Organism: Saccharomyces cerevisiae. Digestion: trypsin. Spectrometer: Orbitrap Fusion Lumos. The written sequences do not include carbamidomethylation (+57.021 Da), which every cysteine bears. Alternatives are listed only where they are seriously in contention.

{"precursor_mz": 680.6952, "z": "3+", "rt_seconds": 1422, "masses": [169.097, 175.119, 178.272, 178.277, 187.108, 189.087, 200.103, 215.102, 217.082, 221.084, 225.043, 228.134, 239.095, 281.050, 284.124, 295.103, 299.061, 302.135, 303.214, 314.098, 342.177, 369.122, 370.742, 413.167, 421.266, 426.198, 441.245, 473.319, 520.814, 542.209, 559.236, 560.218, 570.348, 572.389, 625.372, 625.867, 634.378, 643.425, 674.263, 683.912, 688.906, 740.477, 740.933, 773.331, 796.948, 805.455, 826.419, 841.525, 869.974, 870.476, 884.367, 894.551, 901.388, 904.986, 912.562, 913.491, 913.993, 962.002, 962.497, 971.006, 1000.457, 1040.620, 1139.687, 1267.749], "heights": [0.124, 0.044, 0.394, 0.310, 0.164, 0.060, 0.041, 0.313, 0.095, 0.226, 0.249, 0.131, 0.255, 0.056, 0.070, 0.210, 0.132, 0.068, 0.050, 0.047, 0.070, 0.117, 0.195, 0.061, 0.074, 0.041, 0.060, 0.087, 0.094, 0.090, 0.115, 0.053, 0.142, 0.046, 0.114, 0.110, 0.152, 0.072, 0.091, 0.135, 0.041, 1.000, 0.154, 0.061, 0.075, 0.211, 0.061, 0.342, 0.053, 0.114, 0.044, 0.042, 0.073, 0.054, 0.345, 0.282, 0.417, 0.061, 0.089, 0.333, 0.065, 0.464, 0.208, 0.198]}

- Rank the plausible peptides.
  VDSEENVQVQATPAVK[Acetyl]KR
Estimated confidence: 85%
Close rivals: VDSEENVQVQATPAVKK[Acetyl]R, probability 5%
The peaks do not settle the modification site.

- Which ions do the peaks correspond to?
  {"int PA": 169.097, "y1": 175.119, "a2": 187.108, "int SE-CO": 189.087, "int QA": 200.103, "b2": 215.102, "int SE": 217.082, "int VQ": 228.134, "b3-H2O": 284.124, "b3": 302.135, "y2": 303.214, "int NVQ": 342.177, "y6 2+": 370.742, "b4-H2O": 413.167, "y7 2+": 421.266, "int NVQV": 441.245, "y3": 473.319, "y9 2+": 520.814, "b5-H2O": 542.209, "b5": 560.218, "y10 2+": 570.348, "y4": 572.389, "y11-H2O 2+": 625.372, "y11-NH3 2+": 625.867, "y11 2+": 634.378, "y5": 643.425, "b6": 674.263, "y12 2+": 683.912, "y6": 740.477, "y13 2+": 740.933, "b7": 773.331, "y14-NH3 2+": 796.948, "y14 2+": 805.455, "y7": 841.525, "y15 2+": 869.974, "b8-NH3": 884.367, "y8-H2O": 894.551, "b8": 901.388, "y16-NH3 2+": 904.986, "y8": 912.562, "y16 2+": 913.491, "y16 2+ 13C": 913.993, "y17-H2O 2+": 962.002, "y17-NH3 2+": 962.497, "y17 2+": 971.006, "b9": 1000.457, "y9": 1040.620, "y10": 1139.687, "y11": 1267.749}

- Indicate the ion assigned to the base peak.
  m/z 740.477 is identified as y6, representing the last 6 residues (PAVKKR), charge 1+.

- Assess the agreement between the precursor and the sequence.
  Error in ppm: -0.5 (calculated m/z 680.6955).